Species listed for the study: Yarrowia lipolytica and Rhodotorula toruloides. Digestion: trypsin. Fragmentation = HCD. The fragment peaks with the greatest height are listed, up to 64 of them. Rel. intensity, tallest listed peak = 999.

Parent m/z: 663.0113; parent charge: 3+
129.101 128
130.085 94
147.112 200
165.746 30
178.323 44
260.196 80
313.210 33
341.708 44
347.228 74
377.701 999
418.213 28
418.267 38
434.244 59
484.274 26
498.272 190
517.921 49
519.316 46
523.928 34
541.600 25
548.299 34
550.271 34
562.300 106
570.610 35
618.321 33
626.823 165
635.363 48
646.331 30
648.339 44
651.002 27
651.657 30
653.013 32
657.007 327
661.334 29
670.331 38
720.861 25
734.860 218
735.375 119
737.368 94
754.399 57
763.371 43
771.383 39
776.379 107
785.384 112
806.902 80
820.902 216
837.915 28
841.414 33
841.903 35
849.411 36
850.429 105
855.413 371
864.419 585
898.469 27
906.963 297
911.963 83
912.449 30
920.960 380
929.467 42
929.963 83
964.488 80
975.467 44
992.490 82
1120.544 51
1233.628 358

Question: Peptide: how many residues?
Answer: It has 18 residues.

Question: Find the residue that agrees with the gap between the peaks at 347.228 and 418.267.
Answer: Measured gap 71.039 versus residue mass 71.037: a match to alanine (A).

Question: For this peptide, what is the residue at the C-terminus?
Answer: K = lysine.

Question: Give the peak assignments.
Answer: y1+ (147.112) | y2+ (260.196) | y3+ (347.228) | y4+ (418.267) | y5+ (519.316) | y8+ (864.419) | y9+ (992.490) | y10+ (1120.544) | y11+ (1233.628) | y16++ (837.915) | b2+ (313.210) | b7+ (754.399) | b7++ (377.701) | b8++ (434.244) | b9++ (498.272) | b10++ (562.300) | b11++ (626.823) | b12++ (670.331) | b13++ (734.860) | b14++ (785.384) | b15++ (820.902) | b17++ (920.960) | y1-H2O+ (129.101) | y1-NH3+ (130.085) | y9-NH3+ (975.467) | y17-H2O++ (906.963) | b7-NH3+ (737.368) | b12-H2O++ (661.334) | b14-H2O++ (776.379) | b16-H2O++ (855.413) | b17-H2O++ (911.963) | b17-NH3++ (912.449) | p-H2O+++ (657.007)

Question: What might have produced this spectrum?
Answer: RRPSAADLQQESETASLK
Est. probability: 0.99
Competing matches: none

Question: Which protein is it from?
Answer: Spindle assembly checkpoint component MAD1 (FGENESH: predicted gene_3.412, A0A0K3CC21, Rhodotorula toruloides), residues 105 to 122; number of other genes with the same peptide: 1.

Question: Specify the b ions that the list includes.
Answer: b2, b7, b8, b9, b10, b11, b12, b13, b14, b15 and b17.

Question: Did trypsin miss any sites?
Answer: 1 skipped, after R1.